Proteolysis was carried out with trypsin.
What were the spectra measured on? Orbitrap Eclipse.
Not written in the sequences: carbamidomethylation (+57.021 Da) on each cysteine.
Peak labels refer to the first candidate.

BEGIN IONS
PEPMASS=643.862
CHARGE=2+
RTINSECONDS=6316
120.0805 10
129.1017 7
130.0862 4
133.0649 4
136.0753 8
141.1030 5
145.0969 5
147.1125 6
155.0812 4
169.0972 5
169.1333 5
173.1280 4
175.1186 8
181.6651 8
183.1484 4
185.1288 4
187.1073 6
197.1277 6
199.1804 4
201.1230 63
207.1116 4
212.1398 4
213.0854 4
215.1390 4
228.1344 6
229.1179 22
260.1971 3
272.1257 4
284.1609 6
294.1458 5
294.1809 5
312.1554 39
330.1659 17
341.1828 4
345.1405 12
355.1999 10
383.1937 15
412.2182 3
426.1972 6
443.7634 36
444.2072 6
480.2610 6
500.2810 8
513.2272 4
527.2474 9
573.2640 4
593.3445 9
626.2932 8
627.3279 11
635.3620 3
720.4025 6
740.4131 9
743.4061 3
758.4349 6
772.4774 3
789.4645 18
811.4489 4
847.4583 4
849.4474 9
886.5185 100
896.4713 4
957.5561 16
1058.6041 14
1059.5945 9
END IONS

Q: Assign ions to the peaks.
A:
- 120.0805: immonium F
- 129.1017: y1-H2O
- 130.0862: y1-NH3
- 141.1030: int(AP-CO)
- 147.1125: y1
- 169.0972: int(AP)
- 169.1333: int(PV-CO)
- 197.1277: int(PV)
- 201.1230: a2
- 215.1390: int(LT)
- 229.1179: b2
- 260.1971: y2
- 294.1809: int(PPV)
- 312.1554: b3-H2O
- 330.1659: b3
- 383.1937: b4-H2O
- 443.7634: y7++
- 480.2610: int(PPVW)
- 593.3445: y4
- 627.3279: int(PPVWF)
- 740.4131: int(PPVWFI)
- 789.4645: y6
- 886.5185: y7
- 957.5561: y8
- 1058.6041: y9

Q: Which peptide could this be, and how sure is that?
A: DLTAPPVWFIK (prob. 99%)